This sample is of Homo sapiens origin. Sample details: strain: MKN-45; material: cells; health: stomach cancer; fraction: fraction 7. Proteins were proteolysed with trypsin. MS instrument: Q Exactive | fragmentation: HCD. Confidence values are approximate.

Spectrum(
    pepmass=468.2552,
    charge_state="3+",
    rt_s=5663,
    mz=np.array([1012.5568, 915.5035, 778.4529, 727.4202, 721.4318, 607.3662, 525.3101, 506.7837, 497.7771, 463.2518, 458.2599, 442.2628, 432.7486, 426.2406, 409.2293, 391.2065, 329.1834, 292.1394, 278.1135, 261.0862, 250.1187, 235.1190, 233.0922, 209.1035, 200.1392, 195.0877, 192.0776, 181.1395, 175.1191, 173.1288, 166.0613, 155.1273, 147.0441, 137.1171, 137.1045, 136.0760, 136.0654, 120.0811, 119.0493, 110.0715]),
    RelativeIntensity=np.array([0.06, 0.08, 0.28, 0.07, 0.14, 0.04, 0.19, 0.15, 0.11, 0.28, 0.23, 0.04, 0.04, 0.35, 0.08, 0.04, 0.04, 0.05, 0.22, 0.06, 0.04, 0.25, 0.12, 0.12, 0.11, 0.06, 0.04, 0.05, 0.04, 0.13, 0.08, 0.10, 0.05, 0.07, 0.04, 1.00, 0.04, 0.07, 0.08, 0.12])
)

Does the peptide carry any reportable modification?
Yes, this peptide has a heavy SILAC label on R13.

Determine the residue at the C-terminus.
It is arginine (R).

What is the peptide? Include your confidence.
{"YNIPHGPVVGSTR[+6.0201]": "99%"}

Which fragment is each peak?
- 181.1395: y1
- 426.2406: y4
- 525.3101: y5
- 721.4318: y7
- 778.4529: y8
- 915.5035: y9
- 458.2599: y9^2
- 1012.5568: y10
- 506.7837: y10^2
- 278.1135: b2
- 497.7771: y10-H2O^2
- 261.0862: b2-NH3
- 250.1187: a2
- 195.0877: internal-HG
- 235.1190: internal-PH
- 292.1394: internal-PHG
- 391.2065: internal-HGPV
- 110.0715: imm H
- 136.0760: imm Y